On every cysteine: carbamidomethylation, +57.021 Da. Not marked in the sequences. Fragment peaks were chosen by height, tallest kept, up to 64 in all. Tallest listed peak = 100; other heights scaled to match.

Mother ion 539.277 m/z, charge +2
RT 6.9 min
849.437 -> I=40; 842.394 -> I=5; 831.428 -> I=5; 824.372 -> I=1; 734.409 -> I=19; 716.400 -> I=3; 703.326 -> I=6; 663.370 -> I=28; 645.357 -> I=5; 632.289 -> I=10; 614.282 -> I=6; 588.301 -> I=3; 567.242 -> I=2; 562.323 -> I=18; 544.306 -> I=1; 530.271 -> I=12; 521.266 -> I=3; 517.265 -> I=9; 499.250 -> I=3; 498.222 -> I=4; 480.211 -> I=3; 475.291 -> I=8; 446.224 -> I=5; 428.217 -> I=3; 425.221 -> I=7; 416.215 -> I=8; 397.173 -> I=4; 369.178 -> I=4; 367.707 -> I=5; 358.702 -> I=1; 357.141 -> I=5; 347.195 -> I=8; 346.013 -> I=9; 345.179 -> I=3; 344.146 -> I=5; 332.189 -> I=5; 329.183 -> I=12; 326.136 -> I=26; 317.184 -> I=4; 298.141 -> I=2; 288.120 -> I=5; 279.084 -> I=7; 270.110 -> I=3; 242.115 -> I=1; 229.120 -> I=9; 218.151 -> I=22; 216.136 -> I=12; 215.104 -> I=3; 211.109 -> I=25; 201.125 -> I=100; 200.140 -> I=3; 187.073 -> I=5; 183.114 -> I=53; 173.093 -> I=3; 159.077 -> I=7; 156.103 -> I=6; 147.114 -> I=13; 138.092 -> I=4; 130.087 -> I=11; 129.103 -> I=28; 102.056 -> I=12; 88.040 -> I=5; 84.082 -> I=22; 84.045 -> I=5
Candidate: EVDATSKEAK
Confidence: very high
Not ruled out: -
Elemental formula: C44H76N12O19
Share of listed intensity explained: 79%
Bonds covered: 8 of 9
Protein match: Craniofacial development protein 1 (CFDP1, Q9UEE9)
Position in protein: 181-190
Species: Homo sapiens
Assigned peaks:
y1 +K 147.11
y2 +A 218.15
y3 +E 347.20
y4 +K 475.29
y5 +S 562.32
y6 +T 663.37
y6(2+) 332.19
y7 +A 734.41
y7(2+) 367.71
y8 +D 849.44
y8(2+) 425.22
b2 +EV 229.12
b3 +D 344.15
y1-H2O 129.10
y1-NH3 130.09
y2-H2O 200.14
y3-H2O 329.18
y5-H2O 544.31
y6-H2O 645.36
y7-H2O 716.40
y7-H2O(2+) 358.70
y8-H2O 831.43
y8-H2O(2+) 416.22
b2-H2O 211.11
b3-H2O 326.14
b4-H2O 397.17
b5-H2O 498.22
b8-H2O 842.39
a1 102.06
a2 201.13
p-H2O(2+) 530.27
int(DA-CO) 159.08
int(AT) 173.09
int(DA) 187.07
int(VD) 215.10
int(SK) 216.14
int(DAT-H2O) 270.11
int(DAT) 288.12
int(TSK) 317.18
int(SKE) 345.18
int(TSKE) 446.22
imm(E-H2O) 84.05
imm(K-NH3) 84.08
imm(D) 88.04

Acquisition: Biological source: Homo sapiens. Sample details: method: trypsin digestion; ptm analysed: acetylation. Proteolytic enzyme: trypsin. The fragments were produced by HCD.